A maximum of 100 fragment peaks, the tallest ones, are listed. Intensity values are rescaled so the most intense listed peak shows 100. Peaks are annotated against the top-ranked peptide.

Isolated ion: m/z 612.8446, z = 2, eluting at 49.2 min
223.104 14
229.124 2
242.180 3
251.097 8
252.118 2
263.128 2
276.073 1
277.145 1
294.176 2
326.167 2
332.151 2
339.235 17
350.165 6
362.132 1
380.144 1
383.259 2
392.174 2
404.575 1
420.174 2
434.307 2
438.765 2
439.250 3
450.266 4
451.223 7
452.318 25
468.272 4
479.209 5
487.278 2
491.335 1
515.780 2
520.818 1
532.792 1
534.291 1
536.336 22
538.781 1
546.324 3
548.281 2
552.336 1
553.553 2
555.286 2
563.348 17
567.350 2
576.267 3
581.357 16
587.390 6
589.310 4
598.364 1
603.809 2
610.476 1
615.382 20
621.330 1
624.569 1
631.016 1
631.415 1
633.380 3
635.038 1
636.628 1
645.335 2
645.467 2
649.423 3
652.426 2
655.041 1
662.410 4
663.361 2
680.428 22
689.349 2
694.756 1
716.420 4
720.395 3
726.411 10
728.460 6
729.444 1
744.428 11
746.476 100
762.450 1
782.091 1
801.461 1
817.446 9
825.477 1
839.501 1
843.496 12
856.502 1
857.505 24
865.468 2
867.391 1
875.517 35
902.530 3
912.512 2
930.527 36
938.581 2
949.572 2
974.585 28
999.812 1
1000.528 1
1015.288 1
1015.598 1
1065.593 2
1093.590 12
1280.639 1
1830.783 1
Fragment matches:
  223.104 a2
  242.180 int LK
  251.097 b2
  326.167 int VEP
  332.151 b3-H2O
  339.235 int PLK
  350.165 b3
  392.174 int YVE
  439.250 int VEPL
  452.318 int PLKL
  468.272 int EPLK
  479.209 b4
  536.336 y4
  538.781 b9-NH3++
  576.267 b5
  615.382 int PLKLY
  649.423 y5
  689.349 b6
  729.444 y6-NH3
  746.476 y6
  817.446 b7
  857.505 y7-H2O
  875.517 y7
  902.530 a8
  912.512 b8-H2O
  930.527 b8
  974.585 y8
  1065.593 a9
  1093.590 b9
Best hit: SYVEPLKLYL
Confidence in the match: 99%
Close rivals: -
Modified residues: none
Explained intensity: 65%
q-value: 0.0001
Protein match: Nuclear transcription factor Y subunit beta (NFYB, P25208)
Location: 129-138
Precursor neutral mass: 1223.675 Da
Order taken from the database: S1-Y2

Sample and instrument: In terms of species, the sample is from Homo sapiens. Enzyme: none (no digestion step). The mass spectrometer used for acquisition was Bruker Daltonics timsTOF series.